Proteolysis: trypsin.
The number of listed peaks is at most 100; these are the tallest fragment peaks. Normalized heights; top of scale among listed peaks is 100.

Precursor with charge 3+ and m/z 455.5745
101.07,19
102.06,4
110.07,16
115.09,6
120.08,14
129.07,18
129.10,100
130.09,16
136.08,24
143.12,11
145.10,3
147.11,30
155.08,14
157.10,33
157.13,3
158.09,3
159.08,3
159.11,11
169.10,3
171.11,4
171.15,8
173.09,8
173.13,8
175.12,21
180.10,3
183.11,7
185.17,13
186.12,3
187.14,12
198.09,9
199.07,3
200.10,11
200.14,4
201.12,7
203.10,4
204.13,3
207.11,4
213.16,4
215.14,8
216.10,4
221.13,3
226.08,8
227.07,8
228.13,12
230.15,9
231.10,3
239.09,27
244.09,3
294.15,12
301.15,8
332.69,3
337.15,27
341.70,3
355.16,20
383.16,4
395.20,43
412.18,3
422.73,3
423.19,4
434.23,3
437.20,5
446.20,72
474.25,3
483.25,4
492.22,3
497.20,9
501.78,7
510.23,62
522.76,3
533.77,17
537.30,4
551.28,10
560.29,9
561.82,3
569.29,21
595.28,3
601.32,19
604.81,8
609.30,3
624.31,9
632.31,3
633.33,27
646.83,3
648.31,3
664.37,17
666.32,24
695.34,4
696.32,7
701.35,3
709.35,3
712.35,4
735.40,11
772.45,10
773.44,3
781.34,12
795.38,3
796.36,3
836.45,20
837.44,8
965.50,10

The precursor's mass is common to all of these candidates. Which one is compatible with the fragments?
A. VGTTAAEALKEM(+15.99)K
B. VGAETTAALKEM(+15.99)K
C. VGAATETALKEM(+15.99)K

(C)
Matched b and y ions stand at 11 for A, 13 for B and 17 for C.

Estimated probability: 0.99
Ions assigned:
ion	m/z
y1	147.11
y2	294.15
y3	423.19
y4	551.28
y5	664.37
y5^2	332.69
y6	735.40
y7	836.45
y8	965.50
y8^2	483.25
y9^2	533.77
y10^2	569.29
y11^2	604.81
y12^2	633.33
b2	157.10
b3	228.13
b8	701.35
y1-NH3	130.09
y2-CH4SO	230.15
y7-CH4SO	772.45
y8-H2O^2	474.25
y9-CH4SO^2	501.78
y10-CH4SO^2	537.30
y10-H2O^2	560.29
y12-CH4SO^2	601.32
y12-H2O^2	624.31
a2	129.10
a3	200.14
internal GAA	200.10
internal GAAT	301.15
Imm-E	102.06